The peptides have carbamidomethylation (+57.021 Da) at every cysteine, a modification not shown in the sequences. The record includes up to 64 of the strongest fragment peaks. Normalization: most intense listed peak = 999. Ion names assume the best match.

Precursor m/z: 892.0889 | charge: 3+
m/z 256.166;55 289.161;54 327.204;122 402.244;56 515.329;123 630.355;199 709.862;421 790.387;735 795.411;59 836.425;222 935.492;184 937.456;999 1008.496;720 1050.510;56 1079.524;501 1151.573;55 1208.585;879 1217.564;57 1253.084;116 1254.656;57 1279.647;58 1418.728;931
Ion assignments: 289.16 -> y2+; 402.24 -> y3+; 515.33 -> y4+; 630.36 -> y5+; 790.39 -> y6+; 937.46 -> y7+; 1008.50 -> y8+; 1079.52 -> y9+; 1208.59 -> y10+; 795.41 -> b7+
First choice: GLASFYRPVGDTDSEAAFCDLLNR 90%
Modified residues: only the fixed ones
Molecular formula: C116H176N32O39S
Monoisotopic mass: 2673.2493 Da
Precursor mass error: -1.7 ppm
Cleavages seen: 10 of 23
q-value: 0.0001
Source protein: Amidotransferase (yafJ, Q88E85)
Position in protein: 116-139
Order not fixed by the main ion series: G1-R7, P8-S14, N23-R24

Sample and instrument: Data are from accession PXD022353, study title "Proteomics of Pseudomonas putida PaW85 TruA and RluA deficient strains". Taxon: Pseudomonas putida KT2440. Sample conditions: strain: PaW85 (KT2440 isogenic); material: whole cells; genotype: wild type; medium: M9 glucose + casamino acids; time: mid-log phase. The digest was prepared with trypsin. Run on LTQ Orbitrap XL.